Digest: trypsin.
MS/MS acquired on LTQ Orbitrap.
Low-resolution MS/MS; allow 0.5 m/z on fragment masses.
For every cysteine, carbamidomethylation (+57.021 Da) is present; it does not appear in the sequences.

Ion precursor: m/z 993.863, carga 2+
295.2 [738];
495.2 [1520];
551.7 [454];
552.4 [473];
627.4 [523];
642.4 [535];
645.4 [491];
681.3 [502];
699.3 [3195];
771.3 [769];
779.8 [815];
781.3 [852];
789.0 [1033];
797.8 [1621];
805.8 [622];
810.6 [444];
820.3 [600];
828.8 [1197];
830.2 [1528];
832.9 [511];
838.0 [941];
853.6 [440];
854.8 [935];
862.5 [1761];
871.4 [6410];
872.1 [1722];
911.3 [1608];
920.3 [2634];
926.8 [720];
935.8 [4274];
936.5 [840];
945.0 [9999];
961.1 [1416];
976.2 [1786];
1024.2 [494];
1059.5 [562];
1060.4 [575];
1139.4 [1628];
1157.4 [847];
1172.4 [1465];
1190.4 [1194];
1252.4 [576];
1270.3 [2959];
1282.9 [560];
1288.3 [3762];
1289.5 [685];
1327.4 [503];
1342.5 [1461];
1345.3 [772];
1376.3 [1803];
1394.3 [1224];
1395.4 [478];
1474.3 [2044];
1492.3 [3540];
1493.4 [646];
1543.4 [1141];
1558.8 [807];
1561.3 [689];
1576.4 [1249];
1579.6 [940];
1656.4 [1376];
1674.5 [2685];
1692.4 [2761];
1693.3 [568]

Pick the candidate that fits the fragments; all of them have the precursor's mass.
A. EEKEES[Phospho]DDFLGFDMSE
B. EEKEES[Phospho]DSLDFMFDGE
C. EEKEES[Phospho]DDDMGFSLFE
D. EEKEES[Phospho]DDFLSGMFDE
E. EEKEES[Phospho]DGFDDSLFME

(C)
b and y ions matched in the spectrum: 6 for A, 5 for B, 17 for C, 8 for D and 9 for E.

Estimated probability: 0.99
Matched peaks: y2 at 295.2; y4 at 495.2; y6 at 699.3; y7 at 830.2; y9 at 1060.4; y11 at 1342.5; b10 at 1288.3; b11 at 1345.3; b12 at 1492.3; b14 at 1692.4; y6-H2O at 681.3; b8-H2O at 1024.2; b9-H3PO4 at 1059.5; b10-H3PO4 at 1190.4; b10-H2O at 1270.3; b11-H2O at 1327.4; b12-H3PO4 at 1394.3; b12-H2O at 1474.3; b13-H2O at 1561.3; b14-H2O at 1674.5; b14-H3PO4++ at 797.8; b15-H3PO4++ at 871.4; b15++ or y15-H2O++ at 920.3; y10-H2O or b9 at 1157.4; p-H3PO4++ at 945.0; b10 M+1 at 1289.5; b12-H3PO4 M+1 at 1395.4; b12 M+1 at 1493.4; b14 M+1 at 1693.3